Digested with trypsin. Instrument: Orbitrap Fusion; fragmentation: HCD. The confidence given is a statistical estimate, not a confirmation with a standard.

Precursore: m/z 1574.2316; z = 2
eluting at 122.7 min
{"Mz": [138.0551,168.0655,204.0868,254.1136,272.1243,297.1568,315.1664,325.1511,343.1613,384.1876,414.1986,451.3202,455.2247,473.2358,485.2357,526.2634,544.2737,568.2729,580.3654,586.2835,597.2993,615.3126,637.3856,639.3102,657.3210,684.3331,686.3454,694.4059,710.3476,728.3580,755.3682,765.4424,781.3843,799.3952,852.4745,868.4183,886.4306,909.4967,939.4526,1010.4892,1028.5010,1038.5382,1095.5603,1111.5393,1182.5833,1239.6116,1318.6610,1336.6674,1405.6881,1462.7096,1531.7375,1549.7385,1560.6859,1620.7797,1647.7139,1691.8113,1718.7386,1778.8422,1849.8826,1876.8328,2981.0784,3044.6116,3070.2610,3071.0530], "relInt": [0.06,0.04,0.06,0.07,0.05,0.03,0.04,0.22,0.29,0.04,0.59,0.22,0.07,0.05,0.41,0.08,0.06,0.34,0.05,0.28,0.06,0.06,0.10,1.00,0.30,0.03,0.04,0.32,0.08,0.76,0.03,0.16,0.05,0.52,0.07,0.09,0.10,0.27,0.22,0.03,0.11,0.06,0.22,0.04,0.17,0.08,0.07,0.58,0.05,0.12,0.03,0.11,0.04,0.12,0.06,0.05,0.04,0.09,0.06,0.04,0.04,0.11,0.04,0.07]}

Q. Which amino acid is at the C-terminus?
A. Lysine, K.

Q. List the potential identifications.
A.
1) [+42.0106]-AASAAATAAASAATAASAASGS[+79.9663]PGSGEGSAGGEK[+304.2071], 99%

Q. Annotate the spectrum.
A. 451.3202 (y_1), 580.3654 (y_2), 637.3856 (y_3), 694.4059 (y_4), 765.4424 (y_5), 852.4745 (y_6), 909.4967 (y_7), 1038.5382 (y_8), 1095.5603 (y_9), 1182.5833 (y_10), 1239.6116 (y_11), 1336.6674 (y_12), 1560.6859 (y_14), 1647.7139 (y_15), 1876.8328 (y_18), 272.1243 (b_3), 343.1613 (b_4), 414.1986 (b_5), 485.2357 (b_6), 586.2835 (b_7), 657.3210 (b_8), 728.3580 (b_9), 799.3952 (b_10), 886.4306 (b_11), 1028.5010 (b_13), 1318.6610 (y_12-H2O), 1405.6881 (y_13-H3PO4), 1462.7096 (y_14-H3PO4), 1549.7385 (y_15-H3PO4), 1620.7797 (y_16-H3PO4), 1691.8113 (y_17-H3PO4), 1778.8422 (y_18-H3PO4), 1849.8826 (y_19-H3PO4), 254.1136 (b_3-H2O), 325.1511 (b_4-H2O), 568.2729 (b_7-H2O), 639.3102 (b_8-H2O), 710.3476 (b_9-H2O), 781.3843 (b_10-H2O), 868.4183 (b_11-H2O), 939.4526 (b_12-H2O), 1010.4892 (b_13-H2O), 1111.5393 (b_14-H2O), 315.1664 (a_4)

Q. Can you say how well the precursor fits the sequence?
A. Using the theoretical m/z of 1574.2236, one obtains an error of +5.1 ppm.

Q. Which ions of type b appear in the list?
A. b3, b4, b5, b6, b7, b8, b9, b10, b11 and b13.

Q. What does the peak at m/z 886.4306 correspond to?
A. The ion b_11 gives the peak at m/z 886.4306; it corresponds to the first 11 residues (AASAAATAAAS), charge 1+.

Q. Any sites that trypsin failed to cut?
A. No site was missed.